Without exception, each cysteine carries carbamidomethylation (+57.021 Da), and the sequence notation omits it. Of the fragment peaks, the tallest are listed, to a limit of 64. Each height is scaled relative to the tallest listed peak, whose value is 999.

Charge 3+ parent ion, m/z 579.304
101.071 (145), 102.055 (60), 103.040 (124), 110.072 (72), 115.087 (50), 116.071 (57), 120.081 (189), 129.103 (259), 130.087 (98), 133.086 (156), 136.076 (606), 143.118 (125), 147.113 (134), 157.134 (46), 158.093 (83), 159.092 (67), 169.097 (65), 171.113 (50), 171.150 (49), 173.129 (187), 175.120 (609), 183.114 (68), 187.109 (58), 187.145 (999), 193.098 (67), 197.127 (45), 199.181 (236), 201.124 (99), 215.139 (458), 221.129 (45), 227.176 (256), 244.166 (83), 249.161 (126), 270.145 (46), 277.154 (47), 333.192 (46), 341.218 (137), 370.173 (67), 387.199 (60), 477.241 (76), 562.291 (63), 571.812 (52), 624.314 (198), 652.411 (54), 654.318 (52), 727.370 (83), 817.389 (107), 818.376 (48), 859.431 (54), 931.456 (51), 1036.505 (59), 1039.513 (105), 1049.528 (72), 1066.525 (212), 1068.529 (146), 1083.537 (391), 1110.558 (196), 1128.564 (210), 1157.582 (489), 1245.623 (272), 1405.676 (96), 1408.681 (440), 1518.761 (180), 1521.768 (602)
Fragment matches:
101.071: Imm-Q
136.076: Imm-Y
158.093: y1-NH3
175.120: y1
187.145: a2
197.127: b2-H2O
215.139: b2
333.192: y3
624.314: y5
1066.525: y10
1521.768: y15
Proposed sequence: TISLPSAGQSAVYQASR (0.90)
Molecular formula: C74H122N22O26; Intensity explained: 38%; Backbone bonds with an ion: 5 of 16; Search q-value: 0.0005; Source protein: Histone-lysine N-methyltransferase SETD5 (SETD5, Q9C0A6); Measured neutral mass: 1734.890 Da

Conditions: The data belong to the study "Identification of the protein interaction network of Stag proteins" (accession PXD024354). The sample derives from Homo sapiens. Recorded for this sample: strain: HCT116 RAD21-mAID-mClover OsTIR1; material: chromatin-bound protein immunoprecipitate. Peptides were produced with trypsin as the protease. Mass spectrometer used: Q Exactive. Multiply charged fragments may be listed at their singly charged m/z, since the data were charge-deconvoluted.